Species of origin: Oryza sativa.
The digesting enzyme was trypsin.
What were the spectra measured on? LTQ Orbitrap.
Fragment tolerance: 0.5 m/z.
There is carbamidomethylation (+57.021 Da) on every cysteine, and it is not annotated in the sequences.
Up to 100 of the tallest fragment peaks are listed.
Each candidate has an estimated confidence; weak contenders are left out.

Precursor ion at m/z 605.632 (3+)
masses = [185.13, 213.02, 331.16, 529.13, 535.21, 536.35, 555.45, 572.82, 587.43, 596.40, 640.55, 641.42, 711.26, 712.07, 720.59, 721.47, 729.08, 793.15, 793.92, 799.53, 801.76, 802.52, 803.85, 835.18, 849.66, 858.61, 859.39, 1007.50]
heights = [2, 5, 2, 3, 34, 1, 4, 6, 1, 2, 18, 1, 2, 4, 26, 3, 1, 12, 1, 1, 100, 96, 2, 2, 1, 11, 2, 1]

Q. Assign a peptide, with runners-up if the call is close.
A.
#1 VLYCGICHTDIHQAK 99%

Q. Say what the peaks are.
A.
213.02	b2
535.21	y13^3
555.45	y9^2
572.82	y14^3
596.40	y5
640.55	y11^2
720.59	y12^2
793.15	y13-H2O^2 or y13-NH3^2
801.76	y13^2
858.61	y14^2

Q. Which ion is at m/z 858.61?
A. What appears at m/z 858.61 is y14^2, namely the last 14 residues (LYCGICHTDIHQAK), charge 2+.

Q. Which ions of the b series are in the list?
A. b2.

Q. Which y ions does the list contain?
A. y5, y9, y11, y12, y13 and y14.

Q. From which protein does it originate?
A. Cinnamyl alcohol dehydrogenase 2 (CAD2, Q6ZHS4), residues 41 to 55 (not unique: other genes encoding it, 1).